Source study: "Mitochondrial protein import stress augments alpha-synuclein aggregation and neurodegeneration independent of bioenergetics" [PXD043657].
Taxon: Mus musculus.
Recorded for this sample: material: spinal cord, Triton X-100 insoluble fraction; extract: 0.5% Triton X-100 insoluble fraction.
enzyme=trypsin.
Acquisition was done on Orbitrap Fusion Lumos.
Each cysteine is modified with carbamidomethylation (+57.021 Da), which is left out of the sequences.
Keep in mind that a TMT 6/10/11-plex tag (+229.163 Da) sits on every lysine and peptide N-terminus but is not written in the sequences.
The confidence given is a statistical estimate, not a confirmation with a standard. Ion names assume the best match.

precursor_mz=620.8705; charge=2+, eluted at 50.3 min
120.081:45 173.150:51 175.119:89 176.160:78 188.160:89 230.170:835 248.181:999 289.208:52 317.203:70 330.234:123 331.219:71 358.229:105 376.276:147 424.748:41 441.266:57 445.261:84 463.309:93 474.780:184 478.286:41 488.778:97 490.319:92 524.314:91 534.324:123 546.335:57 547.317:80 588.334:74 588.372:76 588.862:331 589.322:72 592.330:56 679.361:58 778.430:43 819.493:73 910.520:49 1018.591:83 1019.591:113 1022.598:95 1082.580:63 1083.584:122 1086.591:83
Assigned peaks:
- 376.276: y1 +K
- 463.309: y2 +S
- 910.520: y6
- 331.219: b1 +T
- 478.286: b2 +F
- 592.330: b3 +N
- 679.361: b4 +S
- 778.430: b5 +V
- 120.081: imm(F)
- 230.170: whole tag
Peptide candidates: {"TFNSVSK": "90%"}
Theoretical neutral mass: 1239.7229 Da | Precursor error: +2.9 ppm | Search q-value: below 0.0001